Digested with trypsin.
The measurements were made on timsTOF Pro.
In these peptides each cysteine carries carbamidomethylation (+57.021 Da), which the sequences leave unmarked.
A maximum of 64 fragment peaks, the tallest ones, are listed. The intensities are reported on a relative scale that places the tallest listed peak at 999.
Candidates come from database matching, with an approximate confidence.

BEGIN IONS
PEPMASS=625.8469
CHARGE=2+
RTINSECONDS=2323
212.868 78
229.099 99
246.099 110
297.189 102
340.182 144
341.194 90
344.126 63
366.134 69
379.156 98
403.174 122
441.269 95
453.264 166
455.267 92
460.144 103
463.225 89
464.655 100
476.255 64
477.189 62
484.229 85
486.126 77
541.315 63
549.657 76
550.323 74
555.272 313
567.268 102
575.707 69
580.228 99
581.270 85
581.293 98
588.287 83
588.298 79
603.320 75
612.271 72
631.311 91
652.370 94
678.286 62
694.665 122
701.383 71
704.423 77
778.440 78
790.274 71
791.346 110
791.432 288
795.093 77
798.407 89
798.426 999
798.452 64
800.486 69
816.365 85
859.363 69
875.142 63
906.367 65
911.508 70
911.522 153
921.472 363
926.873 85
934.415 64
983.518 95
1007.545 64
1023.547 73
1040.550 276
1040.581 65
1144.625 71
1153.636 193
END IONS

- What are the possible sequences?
  PIEIPLSGEAPK [99%]

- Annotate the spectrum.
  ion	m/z
y6	588.298
y7	701.383
y8	798.426
y9	911.522
y10	1040.550
y11	1153.636
b3	340.182
b4	453.264
b5	550.323
b10	1007.545
y3-H2O	297.189
y5-NH3	484.229
y10-NH3	1023.547
int PLSGEA	555.272

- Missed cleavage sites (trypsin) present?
  None were missed.